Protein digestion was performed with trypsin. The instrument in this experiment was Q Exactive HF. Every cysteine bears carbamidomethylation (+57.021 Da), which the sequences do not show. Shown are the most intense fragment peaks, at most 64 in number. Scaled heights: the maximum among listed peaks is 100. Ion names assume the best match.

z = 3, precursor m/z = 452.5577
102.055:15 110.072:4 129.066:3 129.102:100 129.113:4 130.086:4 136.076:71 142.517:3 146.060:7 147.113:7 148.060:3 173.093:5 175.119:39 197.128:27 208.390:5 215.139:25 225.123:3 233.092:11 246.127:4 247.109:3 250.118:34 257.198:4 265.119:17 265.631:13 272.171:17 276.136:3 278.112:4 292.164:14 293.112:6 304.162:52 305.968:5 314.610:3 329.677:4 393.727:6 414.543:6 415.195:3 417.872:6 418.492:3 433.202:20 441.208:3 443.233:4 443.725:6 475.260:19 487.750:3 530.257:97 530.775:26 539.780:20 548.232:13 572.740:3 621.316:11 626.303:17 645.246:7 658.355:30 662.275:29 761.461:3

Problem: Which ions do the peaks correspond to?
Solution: 175.119 -> y1 +R; 304.162 -> y2 +E; 433.202 -> y3 +E; 530.257 -> y4 +P; 265.631 -> y4²⁺; 658.355 -> y5 +K; 329.677 -> y5²⁺; 393.727 -> y6²⁺ +K; 475.260 -> y7²⁺ +Y; 539.780 -> y8²⁺ +E; 621.316 -> y9²⁺ +Y; 414.543 -> y9³⁺; 278.112 -> b2 +NY; 415.195 -> y3-H2O; 530.775 -> y8-H2O²⁺; 250.118 -> a2; 257.198 -> internal KK; 265.119 -> internal YE-CO; 292.164 -> internal YK; 293.112 -> internal YE; 102.055 -> imm E; 129.113 -> imm R; 136.076 -> imm Y

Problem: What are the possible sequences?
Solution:
1) NYEYKKPEER	near certain